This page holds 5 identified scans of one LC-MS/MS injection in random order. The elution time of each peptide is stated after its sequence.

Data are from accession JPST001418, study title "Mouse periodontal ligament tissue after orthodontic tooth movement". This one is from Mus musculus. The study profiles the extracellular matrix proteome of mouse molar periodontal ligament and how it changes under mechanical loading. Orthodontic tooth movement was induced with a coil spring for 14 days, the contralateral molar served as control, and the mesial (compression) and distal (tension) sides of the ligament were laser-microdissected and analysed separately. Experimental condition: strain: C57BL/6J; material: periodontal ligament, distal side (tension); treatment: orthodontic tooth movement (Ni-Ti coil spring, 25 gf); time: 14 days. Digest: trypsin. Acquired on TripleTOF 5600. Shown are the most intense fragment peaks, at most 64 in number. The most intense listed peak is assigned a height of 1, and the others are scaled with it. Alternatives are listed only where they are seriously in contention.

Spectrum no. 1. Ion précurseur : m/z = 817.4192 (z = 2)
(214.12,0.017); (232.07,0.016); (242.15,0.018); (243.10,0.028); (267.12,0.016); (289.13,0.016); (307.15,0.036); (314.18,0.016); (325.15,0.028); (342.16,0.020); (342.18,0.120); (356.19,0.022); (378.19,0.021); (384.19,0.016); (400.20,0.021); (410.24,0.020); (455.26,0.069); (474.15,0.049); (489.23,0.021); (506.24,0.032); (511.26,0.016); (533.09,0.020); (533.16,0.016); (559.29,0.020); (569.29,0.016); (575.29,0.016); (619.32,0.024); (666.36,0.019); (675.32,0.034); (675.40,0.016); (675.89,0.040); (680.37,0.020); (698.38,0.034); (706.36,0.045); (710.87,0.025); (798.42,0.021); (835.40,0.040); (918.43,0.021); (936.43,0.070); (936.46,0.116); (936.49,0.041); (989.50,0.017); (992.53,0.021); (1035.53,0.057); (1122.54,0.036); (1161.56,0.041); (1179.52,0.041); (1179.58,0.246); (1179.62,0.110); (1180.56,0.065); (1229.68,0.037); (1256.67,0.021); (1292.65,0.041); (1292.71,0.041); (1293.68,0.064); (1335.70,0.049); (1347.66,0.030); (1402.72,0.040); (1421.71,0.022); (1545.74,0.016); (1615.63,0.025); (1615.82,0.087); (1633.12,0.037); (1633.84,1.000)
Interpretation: VNQIGSVTESLQAC[Carbamidomethyl]K (confidence 98%)
Fragment annotation:
(214.12,0.017) (b(2)); (232.07,0.016) (unknown); (242.15,0.018) (unknown); (243.10,0.028) (unknown); (267.12,0.016) (unknown); (289.13,0.016) (y(2)-H2O); (307.15,0.036) (unknown); (314.18,0.016) (a(3)); (325.15,0.028) (b(3)-NH3); (342.16,0.020) (unknown); (342.18,0.120) (b(3)); (356.19,0.022) (int NQI); (378.19,0.021) (unknown); (384.19,0.016) (unknown); (400.20,0.021) (unknown); (410.24,0.020) (unknown); (455.26,0.069) (b(4)); (474.15,0.049) (unknown); (489.23,0.021) (unknown); (506.24,0.032) (y(4)); (511.26,0.016) (unknown); (533.09,0.020) (unknown); (533.16,0.016) (unknown); (559.29,0.020) (unknown); (569.29,0.016) (unknown); (575.29,0.016) (unknown); (619.32,0.024) (y(5)); (666.36,0.019) (unknown); (675.32,0.034) (unknown); (675.40,0.016) (unknown); (675.89,0.040) (unknown); (680.37,0.020) (b(7)-H2O); (698.38,0.034) (b(7)); (706.36,0.045) (y(6)); (710.87,0.025) (y(13) 2+); (798.42,0.021) (unknown); (835.40,0.040) (y(7)); (918.43,0.021) (y(8)-H2O); (936.43,0.070) (unknown); (936.46,0.116) (y(8)); (936.49,0.041) (unknown); (989.50,0.017) (unknown); (992.53,0.021) (unknown); (1035.53,0.057) (y(9)); (1122.54,0.036) (y(10)); (1161.56,0.041) (y(11)-H2O); (1179.52,0.041) (unknown); (1179.58,0.246) (y(11)); (1179.62,0.110) (unknown); (1180.56,0.065) (unknown); (1229.68,0.037) (unknown); (1256.67,0.021) (b(12)); (1292.65,0.041) (y(12)); (1292.71,0.041) (unknown); (1293.68,0.064) (unknown); (1335.70,0.049) (unknown); (1347.66,0.030) (unknown); (1402.72,0.040) (y(13)-H2O); (1421.71,0.022) (unknown); (1545.74,0.016) (unknown); (1615.63,0.025) (unknown); (1615.82,0.087) (unknown); (1633.12,0.037) (unknown); (1633.84,1.000) (precursor)
RT: 22.7 min

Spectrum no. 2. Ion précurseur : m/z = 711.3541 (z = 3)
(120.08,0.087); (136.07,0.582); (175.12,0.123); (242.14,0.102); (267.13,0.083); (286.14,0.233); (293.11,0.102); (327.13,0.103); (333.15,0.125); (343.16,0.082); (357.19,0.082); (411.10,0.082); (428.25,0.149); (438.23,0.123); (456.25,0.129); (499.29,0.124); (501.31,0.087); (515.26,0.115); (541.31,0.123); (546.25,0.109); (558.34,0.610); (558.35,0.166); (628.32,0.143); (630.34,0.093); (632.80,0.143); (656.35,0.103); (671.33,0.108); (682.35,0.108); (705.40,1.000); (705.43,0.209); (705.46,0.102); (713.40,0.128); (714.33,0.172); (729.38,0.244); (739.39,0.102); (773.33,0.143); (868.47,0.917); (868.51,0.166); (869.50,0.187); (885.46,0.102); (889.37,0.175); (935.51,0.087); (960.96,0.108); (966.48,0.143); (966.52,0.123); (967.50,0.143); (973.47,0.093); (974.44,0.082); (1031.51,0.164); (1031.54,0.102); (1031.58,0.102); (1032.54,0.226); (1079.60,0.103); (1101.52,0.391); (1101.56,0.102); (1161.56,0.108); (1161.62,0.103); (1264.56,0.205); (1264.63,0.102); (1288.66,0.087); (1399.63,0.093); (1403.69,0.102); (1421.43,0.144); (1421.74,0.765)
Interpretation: IVSGAAETDQEYYFGQVVR (confidence 99%)
Fragment annotation:
(120.08,0.087) (unknown); (136.07,0.582) (imm Y); (175.12,0.123) (y(1)); (242.14,0.102) (unknown); (267.13,0.083) (unknown); (286.14,0.233) (unknown); (293.11,0.102) (int EY); (327.13,0.103) (unknown); (333.15,0.125) (unknown); (343.16,0.082) (unknown); (357.19,0.082) (unknown); (411.10,0.082) (unknown); (428.25,0.149) (b(5)); (438.23,0.123) (unknown); (456.25,0.129) (unknown); (499.29,0.124) (b(6)); (501.31,0.087) (y(4)); (515.26,0.115) (unknown); (541.31,0.123) (y(5)-NH3); (546.25,0.109) (unknown); (558.34,0.610) (y(5)); (558.35,0.166) (unknown); (628.32,0.143) (unknown); (630.34,0.093) (unknown); (632.80,0.143) (unknown); (656.35,0.103) (unknown); (671.33,0.108) (unknown); (682.35,0.108) (unknown); (705.40,1.000) (y(6)); (705.43,0.209) (unknown); (705.46,0.102) (unknown); (713.40,0.128) (unknown); (714.33,0.172) (unknown); (729.38,0.244) (b(8)); (739.39,0.102) (unknown); (773.33,0.143) (unknown); (868.47,0.917) (y(7)); (868.51,0.166) (unknown); (869.50,0.187) (unknown); (885.46,0.102) (unknown); (889.37,0.175) (unknown); (935.51,0.087) (unknown); (960.96,0.108) (unknown); (966.48,0.143) (unknown); (966.52,0.123) (unknown); (967.50,0.143) (unknown); (973.47,0.093) (unknown); (974.44,0.082) (unknown); (1031.51,0.164) (unknown); (1031.54,0.102) (y(8)); (1031.58,0.102) (unknown); (1032.54,0.226) (unknown); (1079.60,0.103) (unknown); (1101.52,0.391) (b(11)); (1101.56,0.102) (unknown); (1161.56,0.108) (unknown); (1161.62,0.103) (unknown); (1264.56,0.205) (b(12)); (1264.63,0.102) (unknown); (1288.66,0.087) (y(10)); (1399.63,0.093) (unknown); (1403.69,0.102) (unknown); (1421.43,0.144) (unknown); (1421.74,0.765) (unknown)
RT: 27.8 min

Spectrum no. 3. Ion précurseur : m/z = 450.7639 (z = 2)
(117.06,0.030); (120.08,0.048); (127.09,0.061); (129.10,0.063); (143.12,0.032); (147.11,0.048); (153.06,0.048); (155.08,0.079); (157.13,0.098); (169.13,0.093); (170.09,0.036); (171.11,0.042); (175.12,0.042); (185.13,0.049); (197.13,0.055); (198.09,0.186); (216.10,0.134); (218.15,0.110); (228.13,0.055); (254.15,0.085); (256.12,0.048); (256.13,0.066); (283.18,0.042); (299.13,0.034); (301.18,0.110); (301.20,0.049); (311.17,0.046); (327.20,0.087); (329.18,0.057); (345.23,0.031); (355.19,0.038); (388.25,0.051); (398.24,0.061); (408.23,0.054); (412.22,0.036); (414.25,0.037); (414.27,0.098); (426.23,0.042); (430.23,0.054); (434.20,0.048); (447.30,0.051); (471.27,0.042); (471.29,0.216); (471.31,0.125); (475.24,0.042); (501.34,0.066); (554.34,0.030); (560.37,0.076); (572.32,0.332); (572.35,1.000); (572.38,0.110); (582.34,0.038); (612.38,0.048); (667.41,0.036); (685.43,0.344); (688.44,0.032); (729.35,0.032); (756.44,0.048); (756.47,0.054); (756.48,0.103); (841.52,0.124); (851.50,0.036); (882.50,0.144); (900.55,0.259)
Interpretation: GSAITGPVAK (confidence 99%)
Fragment annotation:
(117.06,0.030) (a(2)); (120.08,0.048) (unknown); (127.09,0.061) (unknown); (129.10,0.063) (unknown); (143.12,0.032) (unknown); (147.11,0.048) (y(1)); (153.06,0.048) (unknown); (155.08,0.079) (unknown); (157.13,0.098) (int AI-CO); (169.13,0.093) (int PV-CO); (170.09,0.036) (unknown); (171.11,0.042) (unknown); (175.12,0.042) (unknown); (185.13,0.049) (int AI); (197.13,0.055) (int PV); (198.09,0.186) (b(3)-H2O); (216.10,0.134) (b(3)); (218.15,0.110) (y(2)); (228.13,0.055) (unknown); (254.15,0.085) (unknown); (256.12,0.048) (unknown); (256.13,0.066) (unknown); (283.18,0.042) (unknown); (299.13,0.034) (unknown); (301.18,0.110) (unknown); (301.20,0.049) (unknown); (311.17,0.046) (b(4)-H2O); (327.20,0.087) (unknown); (329.18,0.057) (b(4)); (345.23,0.031) (unknown); (355.19,0.038) (unknown); (388.25,0.051) (unknown); (398.24,0.061) (unknown); (408.23,0.054) (unknown); (412.22,0.036) (b(5)-H2O); (414.25,0.037) (unknown); (414.27,0.098) (y(4)); (426.23,0.042) (unknown); (430.23,0.054) (b(5)); (434.20,0.048) (unknown); (447.30,0.051) (unknown); (471.27,0.042) (unknown); (471.29,0.216) (y(5)); (471.31,0.125) (unknown); (475.24,0.042) (unknown); (501.34,0.066) (unknown); (554.34,0.030) (y(6)-H2O); (560.37,0.076) (unknown); (572.32,0.332) (unknown); (572.35,1.000) (y(6)); (572.38,0.110) (unknown); (582.34,0.038) (unknown); (612.38,0.048) (unknown); (667.41,0.036) (y(7)-H2O); (685.43,0.344) (y(7)); (688.44,0.032) (unknown); (729.35,0.032) (unknown); (756.44,0.048) (unknown); (756.47,0.054) (y(8)); (756.48,0.103) (unknown); (841.52,0.124) (unknown); (851.50,0.036) (unknown); (882.50,0.144) (unknown); (900.55,0.259) (unknown)
RT: 13.5 min

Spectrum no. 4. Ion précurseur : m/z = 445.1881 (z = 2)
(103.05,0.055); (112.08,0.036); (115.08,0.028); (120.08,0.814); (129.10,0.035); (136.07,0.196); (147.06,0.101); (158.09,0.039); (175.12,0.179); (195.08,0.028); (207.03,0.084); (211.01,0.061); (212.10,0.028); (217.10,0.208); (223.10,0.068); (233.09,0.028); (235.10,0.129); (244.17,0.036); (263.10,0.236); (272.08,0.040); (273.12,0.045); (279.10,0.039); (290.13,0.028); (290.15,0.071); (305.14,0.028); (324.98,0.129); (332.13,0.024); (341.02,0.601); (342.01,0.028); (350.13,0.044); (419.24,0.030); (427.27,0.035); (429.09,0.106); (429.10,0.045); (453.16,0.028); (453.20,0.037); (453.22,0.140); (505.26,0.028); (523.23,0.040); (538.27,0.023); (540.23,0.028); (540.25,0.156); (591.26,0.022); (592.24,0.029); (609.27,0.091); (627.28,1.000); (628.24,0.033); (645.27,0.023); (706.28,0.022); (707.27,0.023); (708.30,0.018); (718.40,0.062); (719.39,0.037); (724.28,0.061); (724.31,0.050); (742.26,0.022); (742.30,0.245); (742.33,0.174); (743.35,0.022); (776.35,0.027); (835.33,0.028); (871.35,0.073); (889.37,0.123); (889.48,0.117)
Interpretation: FDSSYDR (confidence 99%)
Fragment annotation:
(103.05,0.055) (unknown); (112.08,0.036) (unknown); (115.08,0.028) (unknown); (120.08,0.814) (unknown); (129.10,0.035) (unknown); (136.07,0.196) (imm Y); (147.06,0.101) (unknown); (158.09,0.039) (y(1)-NH3); (175.12,0.179) (y(1)); (195.08,0.028) (unknown); (207.03,0.084) (unknown); (211.01,0.061) (unknown); (212.10,0.028) (unknown); (217.10,0.208) (unknown); (223.10,0.068) (unknown); (233.09,0.028) (unknown); (235.10,0.129) (a(2)); (244.17,0.036) (unknown); (263.10,0.236) (b(2)); (272.08,0.040) (unknown); (273.12,0.045) (y(2)-NH3); (279.10,0.039) (unknown); (290.13,0.028) (unknown); (290.15,0.071) (y(2)); (305.14,0.028) (y(5)-H2O 2+); (324.98,0.129) (unknown); (332.13,0.024) (b(3)-H2O); (341.02,0.601) (unknown); (342.01,0.028) (unknown); (350.13,0.044) (b(3)); (419.24,0.030) (unknown); (427.27,0.035) (unknown); (429.09,0.106) (unknown); (429.10,0.045) (unknown); (453.16,0.028) (int DSSY); (453.20,0.037) (unknown); (453.22,0.140) (unknown); (505.26,0.028) (unknown); (523.23,0.040) (unknown); (538.27,0.023) (unknown); (540.23,0.028) (unknown); (540.25,0.156) (y(4)); (591.26,0.022) (unknown); (592.24,0.029) (unknown); (609.27,0.091) (y(5)-H2O); (627.28,1.000) (y(5)); (628.24,0.033) (unknown); (645.27,0.023) (unknown); (706.28,0.022) (unknown); (707.27,0.023) (unknown); (708.30,0.018) (unknown); (718.40,0.062) (unknown); (719.39,0.037) (unknown); (724.28,0.061) (y(6)-H2O); (724.31,0.050) (unknown); (742.26,0.022) (unknown); (742.30,0.245) (y(6)); (742.33,0.174) (unknown); (743.35,0.022) (unknown); (776.35,0.027) (unknown); (835.33,0.028) (unknown); (871.35,0.073) (unknown); (889.37,0.123) (precursor); (889.48,0.117) (unknown)
RT: 13.7 min

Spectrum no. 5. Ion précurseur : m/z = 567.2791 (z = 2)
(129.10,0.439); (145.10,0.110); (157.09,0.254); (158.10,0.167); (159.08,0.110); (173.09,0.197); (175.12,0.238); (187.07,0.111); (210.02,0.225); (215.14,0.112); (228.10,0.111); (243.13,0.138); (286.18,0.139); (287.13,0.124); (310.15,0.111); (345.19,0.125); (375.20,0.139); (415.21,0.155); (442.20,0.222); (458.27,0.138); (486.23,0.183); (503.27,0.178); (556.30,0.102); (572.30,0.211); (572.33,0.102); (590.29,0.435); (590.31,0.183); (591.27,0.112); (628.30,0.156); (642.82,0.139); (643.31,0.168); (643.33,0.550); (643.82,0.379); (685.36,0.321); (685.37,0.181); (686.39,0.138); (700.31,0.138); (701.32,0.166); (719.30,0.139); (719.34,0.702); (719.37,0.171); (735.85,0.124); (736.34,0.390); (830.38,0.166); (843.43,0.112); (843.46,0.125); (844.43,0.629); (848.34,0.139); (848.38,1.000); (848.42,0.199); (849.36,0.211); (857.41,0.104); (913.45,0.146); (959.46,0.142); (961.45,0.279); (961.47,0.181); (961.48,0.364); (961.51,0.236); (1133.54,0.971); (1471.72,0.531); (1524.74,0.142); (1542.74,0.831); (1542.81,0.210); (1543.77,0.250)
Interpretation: TAIEESQAER (confidence 99%)
Fragment annotation:
(129.10,0.439) (unknown); (145.10,0.110) (a(2)); (157.09,0.254) (unknown); (158.10,0.167) (unknown); (159.08,0.110) (unknown); (173.09,0.197) (b(2)); (175.12,0.238) (y(1)); (187.07,0.111) (unknown); (210.02,0.225) (unknown); (215.14,0.112) (unknown); (228.10,0.111) (unknown); (243.13,0.138) (unknown); (286.18,0.139) (b(3)); (287.13,0.124) (y(2)-NH3); (310.15,0.111) (unknown); (345.19,0.125) (unknown); (375.20,0.139) (y(3)); (415.21,0.155) (b(4)); (442.20,0.222) (unknown); (458.27,0.138) (unknown); (486.23,0.183) (y(4)-NH3); (503.27,0.178) (y(4)); (556.30,0.102) (unknown); (572.30,0.211) (unknown); (572.33,0.102) (unknown); (590.29,0.435) (y(5)); (590.31,0.183) (unknown); (591.27,0.112) (unknown); (628.30,0.156) (unknown); (642.82,0.139) (unknown); (643.31,0.168) (unknown); (643.33,0.550) (unknown); (643.82,0.379) (unknown); (685.36,0.321) (unknown); (685.37,0.181) (unknown); (686.39,0.138) (unknown); (700.31,0.138) (unknown); (701.32,0.166) (y(6)-H2O); (719.30,0.139) (unknown); (719.34,0.702) (y(6)); (719.37,0.171) (unknown); (735.85,0.124) (unknown); (736.34,0.390) (unknown); (830.38,0.166) (b(8)); (843.43,0.112) (unknown); (843.46,0.125) (unknown); (844.43,0.629) (unknown); (848.34,0.139) (unknown); (848.38,1.000) (y(7)); (848.42,0.199) (unknown); (849.36,0.211) (unknown); (857.41,0.104) (unknown); (913.45,0.146) (unknown); (959.46,0.142) (unknown); (961.45,0.279) (y(8)); (961.47,0.181) (unknown); (961.48,0.364) (unknown); (961.51,0.236) (unknown); (1133.54,0.971) (precursor); (1471.72,0.531) (unknown); (1524.74,0.142) (unknown); (1542.74,0.831) (unknown); (1542.81,0.210) (unknown); (1543.77,0.250) (unknown)
RT: 12.1 min